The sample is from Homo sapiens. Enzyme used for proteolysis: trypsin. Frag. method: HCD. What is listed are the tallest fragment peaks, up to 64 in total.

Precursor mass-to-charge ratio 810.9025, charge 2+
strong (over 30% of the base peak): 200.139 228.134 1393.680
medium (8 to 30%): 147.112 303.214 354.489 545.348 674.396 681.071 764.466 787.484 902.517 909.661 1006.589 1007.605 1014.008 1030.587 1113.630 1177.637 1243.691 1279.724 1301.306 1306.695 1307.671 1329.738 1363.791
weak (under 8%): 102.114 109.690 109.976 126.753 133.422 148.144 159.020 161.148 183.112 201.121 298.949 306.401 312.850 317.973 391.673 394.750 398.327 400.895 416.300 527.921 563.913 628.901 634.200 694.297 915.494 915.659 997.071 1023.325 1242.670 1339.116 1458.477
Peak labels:
- 147.11: y1
- 200.14: a2
- 228.13: b2
- 303.21: y2
- 416.30: y3
- 545.35: y4
- 674.40: y5
- 787.48: y6
- 902.52: y7
- 1393.68: y11
Putative IDs:
1) NLSEM(ox)QDLEEIRK - 0.99
Share of listed intensity explained: 41%
Protein: ATP-binding cassette sub-family A member 6 (ABCA6, Q8N139)
Protein's organism: Homo sapiens
Order not fixed by the main ion series: N1-L2, S3-Q6